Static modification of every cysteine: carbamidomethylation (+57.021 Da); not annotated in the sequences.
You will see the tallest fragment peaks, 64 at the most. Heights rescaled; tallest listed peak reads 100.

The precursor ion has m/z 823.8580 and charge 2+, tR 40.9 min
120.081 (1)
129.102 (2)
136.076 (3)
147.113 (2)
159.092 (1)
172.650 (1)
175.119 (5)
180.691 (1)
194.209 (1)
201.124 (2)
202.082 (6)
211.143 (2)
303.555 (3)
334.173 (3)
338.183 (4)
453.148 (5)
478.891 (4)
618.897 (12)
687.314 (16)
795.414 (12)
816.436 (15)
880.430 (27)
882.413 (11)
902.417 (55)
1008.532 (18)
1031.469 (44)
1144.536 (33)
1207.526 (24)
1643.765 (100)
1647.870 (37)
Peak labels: 175.12: y1 +R, 338.18: y2 +Y, 687.31: y4 +WY, 902.42: y6 +SQ, 1031.47: y7 +E, 1144.54: y8 +L, 202.08: b2 +SN, 136.08: immonium Y, 159.09: immonium W
Proposed sequence: SNADDLESQWYYR
Est. probability: 0.99
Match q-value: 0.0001
From protein: Fatty acid desaturase domain-containing protein (CHLRE_09g397250v5, A0A2K3DD32)
Organism: Chlamydomonas reinhardtii
Residues the ladder does not order: S1-N2, A3-D5, S8-Q9, W10-Y11

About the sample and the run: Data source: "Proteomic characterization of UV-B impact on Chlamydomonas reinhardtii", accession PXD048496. Sample source (organism): Chlamydomonas reinhardtii. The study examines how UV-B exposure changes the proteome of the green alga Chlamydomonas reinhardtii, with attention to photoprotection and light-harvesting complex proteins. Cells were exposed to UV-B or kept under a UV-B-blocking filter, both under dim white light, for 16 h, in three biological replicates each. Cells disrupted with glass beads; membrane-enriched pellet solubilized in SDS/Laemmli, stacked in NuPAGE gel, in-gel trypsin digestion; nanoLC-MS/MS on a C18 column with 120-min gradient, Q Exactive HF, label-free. Experimental condition: material: cells, membrane-enriched pellet; treatment: UV-B; time: 16 h; medium: High Salt Medium. Enzyme used for proteolysis: trypsin. Run on Q Exactive HF.